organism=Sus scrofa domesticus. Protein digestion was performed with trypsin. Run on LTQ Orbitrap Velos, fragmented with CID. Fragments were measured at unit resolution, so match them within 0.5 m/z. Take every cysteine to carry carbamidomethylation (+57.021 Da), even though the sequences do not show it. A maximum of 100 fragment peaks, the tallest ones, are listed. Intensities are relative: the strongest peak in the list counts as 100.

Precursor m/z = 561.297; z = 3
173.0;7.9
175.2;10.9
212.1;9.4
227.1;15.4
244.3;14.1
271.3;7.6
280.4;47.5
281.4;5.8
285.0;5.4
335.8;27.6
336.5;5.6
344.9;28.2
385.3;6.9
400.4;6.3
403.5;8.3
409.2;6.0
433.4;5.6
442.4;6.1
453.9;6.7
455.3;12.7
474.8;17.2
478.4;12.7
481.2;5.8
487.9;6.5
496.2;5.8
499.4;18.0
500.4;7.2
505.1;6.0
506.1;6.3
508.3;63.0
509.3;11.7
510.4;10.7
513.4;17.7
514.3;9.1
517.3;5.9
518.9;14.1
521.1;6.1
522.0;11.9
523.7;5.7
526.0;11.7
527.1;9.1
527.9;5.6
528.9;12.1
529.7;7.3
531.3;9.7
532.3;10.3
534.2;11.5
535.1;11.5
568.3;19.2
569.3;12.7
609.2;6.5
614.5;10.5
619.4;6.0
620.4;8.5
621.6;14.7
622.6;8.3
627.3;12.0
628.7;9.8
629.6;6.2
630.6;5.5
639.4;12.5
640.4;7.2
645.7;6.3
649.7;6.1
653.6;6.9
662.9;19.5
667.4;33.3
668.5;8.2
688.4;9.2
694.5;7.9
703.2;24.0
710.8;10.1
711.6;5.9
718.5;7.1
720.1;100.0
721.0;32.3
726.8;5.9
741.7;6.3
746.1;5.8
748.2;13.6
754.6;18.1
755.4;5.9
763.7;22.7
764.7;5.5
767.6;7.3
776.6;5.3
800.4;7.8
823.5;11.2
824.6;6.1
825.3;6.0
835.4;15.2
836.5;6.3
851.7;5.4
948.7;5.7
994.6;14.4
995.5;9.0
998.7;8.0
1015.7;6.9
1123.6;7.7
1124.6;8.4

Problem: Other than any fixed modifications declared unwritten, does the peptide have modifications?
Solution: None to report.

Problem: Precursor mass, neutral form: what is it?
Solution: 1680.869 Da, which is the difference m/z − 1.00728 multiplied by 3.

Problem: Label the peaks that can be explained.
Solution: y1 = 175.2 | y4(2+) = 280.4 | y5 = 688.4 | y5(2+) = 344.9 | y8 = 1015.7 | y8(2+) = 508.3 | y10(2+) = 614.5 | y12(2+) = 720.1 | b2 = 244.3 | b4 = 455.3 | b5 = 568.3 | b6 = 667.4 | b8(2+) = 433.4 | b9 = 994.6 | b10 = 1123.6 | b13(2+) = 754.6 | y6-17 = 800.4 | a6 = 639.4 | b6+i = 668.5 | b9+i = 995.5

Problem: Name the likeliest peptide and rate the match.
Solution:
- SRPNLVPTEEPMRR (prob. 0.99)